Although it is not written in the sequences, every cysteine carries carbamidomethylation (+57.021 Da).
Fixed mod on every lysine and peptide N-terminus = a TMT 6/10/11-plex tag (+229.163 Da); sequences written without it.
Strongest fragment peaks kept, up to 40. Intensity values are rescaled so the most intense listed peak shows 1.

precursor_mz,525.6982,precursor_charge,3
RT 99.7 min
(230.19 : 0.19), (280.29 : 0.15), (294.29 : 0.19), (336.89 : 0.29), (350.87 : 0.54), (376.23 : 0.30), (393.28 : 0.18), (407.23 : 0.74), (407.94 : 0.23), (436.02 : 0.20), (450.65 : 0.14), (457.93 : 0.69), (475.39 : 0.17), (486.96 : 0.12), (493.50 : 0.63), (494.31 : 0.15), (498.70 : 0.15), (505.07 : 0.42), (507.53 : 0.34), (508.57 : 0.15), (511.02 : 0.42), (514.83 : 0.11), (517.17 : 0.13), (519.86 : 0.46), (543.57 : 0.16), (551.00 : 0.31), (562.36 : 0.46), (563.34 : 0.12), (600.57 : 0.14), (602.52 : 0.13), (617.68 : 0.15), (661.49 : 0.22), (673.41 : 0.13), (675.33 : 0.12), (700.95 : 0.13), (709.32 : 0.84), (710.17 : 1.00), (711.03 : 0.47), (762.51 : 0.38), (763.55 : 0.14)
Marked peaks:
mz,ion
376.23,y1 +K
475.39,y2 +V
562.36,y3 +S
661.49,y4 +V
762.51,y5 +T
294.29,b1++ +K
350.87,b2++ +I
407.23,b3++ +I
457.93,b4++ +T
507.53,b5++ +V
551.00,b6++ +S
600.57,b7++ +V
519.86,prec-H2O+++
563.34,y3 M+1
763.55,y5 M+1
Candidate: KIITVSVK
P(correct): 0.99
Other candidates: -
Chemical formula: C65[13C]12H138N13[15N]3O17
Theoretical neutral mass: 1574.0739 Da
Precursor mass error: -0.7 ppm
Matched intensity: 43%
Bonds covered: 7 of 7
Species: Homo sapiens

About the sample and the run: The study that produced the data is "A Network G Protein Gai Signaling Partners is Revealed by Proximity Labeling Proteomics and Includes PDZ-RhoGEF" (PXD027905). The sample is from Homo sapiens. The protein sample was treated with trypsin for digestion. The fragmentation method was CID, and the measurements were made on Orbitrap Fusion. Expect fragment mass errors of up to 0.5 m/z.